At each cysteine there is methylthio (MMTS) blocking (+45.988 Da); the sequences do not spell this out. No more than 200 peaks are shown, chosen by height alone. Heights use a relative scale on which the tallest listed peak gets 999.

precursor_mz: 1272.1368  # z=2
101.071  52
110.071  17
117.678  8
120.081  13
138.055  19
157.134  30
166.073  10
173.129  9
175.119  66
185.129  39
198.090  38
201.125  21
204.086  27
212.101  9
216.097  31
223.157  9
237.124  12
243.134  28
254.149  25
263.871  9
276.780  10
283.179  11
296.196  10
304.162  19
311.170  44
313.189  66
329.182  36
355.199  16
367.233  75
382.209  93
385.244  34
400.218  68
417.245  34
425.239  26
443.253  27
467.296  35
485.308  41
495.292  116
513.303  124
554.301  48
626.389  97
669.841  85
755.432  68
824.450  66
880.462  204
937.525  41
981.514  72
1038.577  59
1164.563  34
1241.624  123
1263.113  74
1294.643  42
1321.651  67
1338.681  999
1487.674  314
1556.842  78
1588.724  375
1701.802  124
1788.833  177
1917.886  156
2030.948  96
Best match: ALQSLLESLTCPPYTPTQHLER, confident, 99%
Theoretical neutral mass: 2542.2560 Da
Cleavages seen: 17 of 21
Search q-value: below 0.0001
Observed mass: 2542.259 Da
Labelled peaks:
m/z 101.071: imm(Q)
m/z 110.071: imm(H)
m/z 157.134: a2
m/z 173.129: internal SL-CO
m/z 175.119: y1
m/z 185.129: b2
m/z 201.125: internal SL
m/z 216.097: internal QS
m/z 243.134: internal LE
m/z 304.162: y2
m/z 311.170: internal LQS-H2O
m/z 313.189: b3
m/z 329.182: internal LQS
m/z 382.209: b4-H2O
m/z 400.218: b4
m/z 417.245: y3
m/z 443.253: internal SLLE
m/z 485.308: a5
m/z 495.292: b5-H2O
m/z 513.303: b5
m/z 554.301: y4
m/z 626.389: b6
m/z 669.841: y11++
m/z 755.432: b7
m/z 824.450: b8-H2O
m/z 880.462: y7
m/z 937.525: b9-H2O
m/z 981.514: y8
m/z 1038.577: b10-H2O
m/z 1241.624: y10
m/z 1263.113: precursor-H2O++
m/z 1321.651: y11-NH3
m/z 1338.681: y11
m/z 1487.674: y12
m/z 1588.724: y13
m/z 1701.802: y14
m/z 1788.833: y15
m/z 1917.886: y16
m/z 2030.948: y17

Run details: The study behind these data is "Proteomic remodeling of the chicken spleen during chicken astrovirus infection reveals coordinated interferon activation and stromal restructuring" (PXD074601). Material from Gallus gallus was analysed. Sample details: strain: specific-pathogen-free White Leghorn; material: spleen; time: 4 days post-infection. Cleavage enzyme: trypsin. These spectra were measured on Q Exactive.